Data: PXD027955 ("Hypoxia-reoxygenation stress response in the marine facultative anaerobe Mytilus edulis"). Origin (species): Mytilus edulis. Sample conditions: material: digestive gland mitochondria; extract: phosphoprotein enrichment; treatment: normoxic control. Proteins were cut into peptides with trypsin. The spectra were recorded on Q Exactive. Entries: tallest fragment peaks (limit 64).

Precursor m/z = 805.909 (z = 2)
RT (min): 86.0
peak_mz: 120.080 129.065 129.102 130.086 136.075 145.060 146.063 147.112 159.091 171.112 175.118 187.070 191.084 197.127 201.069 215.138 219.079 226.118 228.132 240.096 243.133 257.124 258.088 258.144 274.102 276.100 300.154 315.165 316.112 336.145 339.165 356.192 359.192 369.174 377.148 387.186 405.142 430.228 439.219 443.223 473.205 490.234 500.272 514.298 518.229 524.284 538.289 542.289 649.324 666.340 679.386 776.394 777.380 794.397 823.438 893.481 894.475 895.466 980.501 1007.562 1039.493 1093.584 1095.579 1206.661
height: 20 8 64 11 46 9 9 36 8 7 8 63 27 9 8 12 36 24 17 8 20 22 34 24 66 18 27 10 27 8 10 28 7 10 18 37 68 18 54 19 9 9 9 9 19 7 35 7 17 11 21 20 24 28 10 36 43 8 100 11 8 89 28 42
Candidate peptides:
1. MSGEILSVQQVYEK	confident
Formula: C70H115N17O24S | Calculated mass: 1609.8022 Da | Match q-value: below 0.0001 | Protein's organism: Mytilus edulis
Marked peaks: y1-18 = 129.10, y1-17 = 130.09, imm. Y = 136.08, int. SG = 145.06, y1 = 147.11, int. GE = 187.07, a2 = 191.08, b2-18 = 201.07, int. EI-28 = 215.14, b2 = 219.08, int. VQ = 228.13, int. EI = 243.13, int. QQ = 257.12, b3-18 = 258.09, y2-18 = 258.14, int. SGE = 274.10, b3 = 276.10, int. GEI = 300.15, int. SVQ = 315.17, int. VQQ = 356.19, a4 = 377.15, int. SGEI = 387.19, b4 = 405.14, y3 = 439.22, int. SVQQ = 443.22, a5 = 490.23, b5 = 518.23, y4 = 538.29, y5-17 = 649.32, y5 = 666.34, y6-18 = 776.39, y6-17 = 777.38, y6 = 794.40, y7 = 893.48, y8 = 980.50, y9 = 1093.58, y10 = 1206.66